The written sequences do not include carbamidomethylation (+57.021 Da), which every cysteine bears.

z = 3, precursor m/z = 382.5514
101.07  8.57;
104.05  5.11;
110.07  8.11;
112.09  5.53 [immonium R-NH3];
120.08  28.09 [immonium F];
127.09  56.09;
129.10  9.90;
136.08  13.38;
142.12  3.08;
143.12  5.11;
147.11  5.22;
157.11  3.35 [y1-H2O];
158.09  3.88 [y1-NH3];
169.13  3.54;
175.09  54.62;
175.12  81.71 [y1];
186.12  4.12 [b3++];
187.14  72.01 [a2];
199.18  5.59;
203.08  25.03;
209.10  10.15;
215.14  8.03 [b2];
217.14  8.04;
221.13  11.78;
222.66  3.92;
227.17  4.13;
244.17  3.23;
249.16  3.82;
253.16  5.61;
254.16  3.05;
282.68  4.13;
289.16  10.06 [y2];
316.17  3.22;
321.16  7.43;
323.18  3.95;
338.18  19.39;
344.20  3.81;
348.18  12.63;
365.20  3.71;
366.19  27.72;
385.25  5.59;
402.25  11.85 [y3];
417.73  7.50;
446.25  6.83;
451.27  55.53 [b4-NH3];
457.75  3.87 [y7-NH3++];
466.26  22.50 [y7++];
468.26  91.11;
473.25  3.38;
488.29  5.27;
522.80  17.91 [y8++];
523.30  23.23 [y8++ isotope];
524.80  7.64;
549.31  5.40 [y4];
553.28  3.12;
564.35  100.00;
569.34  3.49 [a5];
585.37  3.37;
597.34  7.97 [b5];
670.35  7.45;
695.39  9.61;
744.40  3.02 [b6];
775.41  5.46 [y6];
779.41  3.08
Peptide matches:
  TIRPEFLNR (confidence 99%)
Chemical formula: C51H84N16O14
Error: -2.5 ppm
Cleavages seen: 7 of 8
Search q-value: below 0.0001
Precursor neutral mass: 1144.632 Da
Order taken from the database: P4-E5

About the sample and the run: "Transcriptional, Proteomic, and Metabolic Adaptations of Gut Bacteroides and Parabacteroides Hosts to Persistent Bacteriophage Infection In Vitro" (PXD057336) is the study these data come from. The digest was prepared with trypsin. Acquired on Orbitrap Exploris 480 with HCD.